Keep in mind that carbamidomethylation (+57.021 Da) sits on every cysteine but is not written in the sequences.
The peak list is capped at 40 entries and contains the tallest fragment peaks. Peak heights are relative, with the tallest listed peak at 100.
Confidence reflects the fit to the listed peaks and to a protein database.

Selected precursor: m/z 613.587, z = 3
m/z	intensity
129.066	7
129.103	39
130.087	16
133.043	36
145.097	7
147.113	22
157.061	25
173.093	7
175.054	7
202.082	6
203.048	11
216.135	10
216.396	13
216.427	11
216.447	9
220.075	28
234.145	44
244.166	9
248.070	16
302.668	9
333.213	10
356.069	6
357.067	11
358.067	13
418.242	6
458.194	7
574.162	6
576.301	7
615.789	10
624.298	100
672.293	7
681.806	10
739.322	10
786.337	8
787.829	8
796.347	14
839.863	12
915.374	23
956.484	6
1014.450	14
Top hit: CSNDDPSDRTDNEVSK 0.99
Formula: C69H111N23O34S
Calculated monoisotopic mass: 1837.7384 Da
Source protein: RNA helicase (EmuJ_000793400, A0A068YDF3)
Position in protein: 53-68
Observed mass: 1837.739 Da
Stretches of unproven order: P6-D11, N12-E13
Fragment annotation: 129.103 = y1-H2O; 130.087 = y1-NH3; 133.043 = a1; 147.113 = y1; 202.082 = internal SN; 216.135 = y2-H2O; 220.075 = a2; 234.145 = y2; 248.070 = b2; 333.213 = y3; 574.162 = b5-H2O; 576.301 = y5; 615.789 = y11-NH3²⁺; 624.298 = y11²⁺; 672.293 = internal PSDRTD; 681.806 = y12²⁺; 739.322 = y13²⁺; 787.829 = y14-NH3²⁺; 796.347 = y14²⁺; 839.863 = y15²⁺

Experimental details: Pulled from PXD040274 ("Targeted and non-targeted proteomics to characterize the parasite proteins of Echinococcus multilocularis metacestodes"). Biological source: Echinococcus multilocularis. Proteins were cut into peptides with trypsin. Fragmentation by HCD.